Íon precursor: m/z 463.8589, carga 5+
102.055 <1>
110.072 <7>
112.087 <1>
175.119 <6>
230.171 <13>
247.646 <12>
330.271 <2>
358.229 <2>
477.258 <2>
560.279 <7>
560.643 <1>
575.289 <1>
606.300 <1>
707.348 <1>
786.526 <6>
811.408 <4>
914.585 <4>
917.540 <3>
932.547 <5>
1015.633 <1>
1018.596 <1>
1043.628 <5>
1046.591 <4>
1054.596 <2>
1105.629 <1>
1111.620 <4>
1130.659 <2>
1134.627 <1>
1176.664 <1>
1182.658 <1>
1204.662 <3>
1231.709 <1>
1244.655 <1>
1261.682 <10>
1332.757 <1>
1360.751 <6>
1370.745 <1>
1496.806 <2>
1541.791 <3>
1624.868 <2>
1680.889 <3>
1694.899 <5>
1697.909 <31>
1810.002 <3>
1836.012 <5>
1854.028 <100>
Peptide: (tmt)-TEDK(tmt)NSAGHK(tmt)PSSNR (0.99)
Modified residues: a TMT 6/10/11-plex tag on the N-terminus, a TMT 6/10/11-plex tag on K4 and a TMT 6/10/11-plex tag on K10 | Formula: C88[13C]12H166N27[15N]3O32 | Mass error: -0.7 ppm | Matched intensity: 27% | Bonds covered: 9 of 14 | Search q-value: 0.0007 | Protein: AF4/FMR2 family member 4 (AFF4, Q9UHB7) | Protein positions: 784-798 | Taxon: Homo sapiens | Observed mass: 2314.258 Da | Order not fixed by the main ion series: T1-D3, P11-N14
Peaks accounted for: 175.119 (y1); 560.279 (y5); 917.540 (y6); 1054.596 (y7); 1111.620 (y8); 1182.658 (y9); 575.289 (b3); 932.547 (b4); 1046.591 (b5); 1204.662 (b7); 1261.682 (b8); 1244.655 (b8-NH3); 1836.012 (b11-NH3); 1018.596 (a5); 1176.664 (a7); 102.055 (imm(E)); 110.072 (imm(H)); 112.087 (imm(R-NH3)); 230.171 (cleaved tag)

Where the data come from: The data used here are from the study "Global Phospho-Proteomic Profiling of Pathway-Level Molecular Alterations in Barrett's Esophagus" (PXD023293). Origin (species): Homo sapiens. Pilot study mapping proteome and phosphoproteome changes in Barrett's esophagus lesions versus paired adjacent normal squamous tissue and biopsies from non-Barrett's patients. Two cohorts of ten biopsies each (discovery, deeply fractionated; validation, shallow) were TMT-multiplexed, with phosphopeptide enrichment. Proteolytic enzyme: trypsin. Instrument | Q Exactive HF-X. Note that fragments of known charge are reported as if singly charged.